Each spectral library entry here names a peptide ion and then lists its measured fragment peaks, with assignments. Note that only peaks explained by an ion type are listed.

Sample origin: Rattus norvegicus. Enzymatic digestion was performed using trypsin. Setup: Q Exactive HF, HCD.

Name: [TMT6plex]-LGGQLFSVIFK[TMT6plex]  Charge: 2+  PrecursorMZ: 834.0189
BEGIN PEAKS
- 101.072|10% "immonium Q"
- 120.081|32% "immonium F"
- 230.171|91% "cleaved tag"
- 315.260|8% "a1"
- 343.255|28% "b1"
- 376.276|100% "y1"
- 523.346|24% "y2"
- 585.359|10% "b4"
- 636.425|12% "y3"
- 698.440|10% "b5"
- 822.533|9% "y5"
- 825.508|9% "prec-NH3(2+)"
- 932.522|9% "b7"
- 1031.604|9% "b8"
END PEAKS
How sure: confident, 99%

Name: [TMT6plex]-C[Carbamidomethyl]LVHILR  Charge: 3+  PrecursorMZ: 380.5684
BEGIN PEAKS
- 110.072|100% "immonium H"
- 112.087|13% "immonium R-NH3"
- 158.093|28% "y1-NH3"
- 175.119|85% "y1"
- 223.156|10% "int(HI-CO)"
- 230.171|26% "cleaved tag"
- 251.150|8% "int(HI)"
- 269.677|28% "y4(2+)"
- 271.176|6% "y2-NH3"
- 288.203|27% "y2"
- 362.204|7% "a1"
- 370.210|4% "b4(2+)"
- 390.201|60% "b1"
- 401.287|49% "y3"
- 503.286|54% "b2"
- 521.318|6% "y4-NH3"
- 538.347|43% "y4"
- 574.362|8% "a3"
- 602.355|35% "b3"
- 637.414|5% "y5"
- 739.412|8% "b4"
END PEAKS
How sure: confident, 99%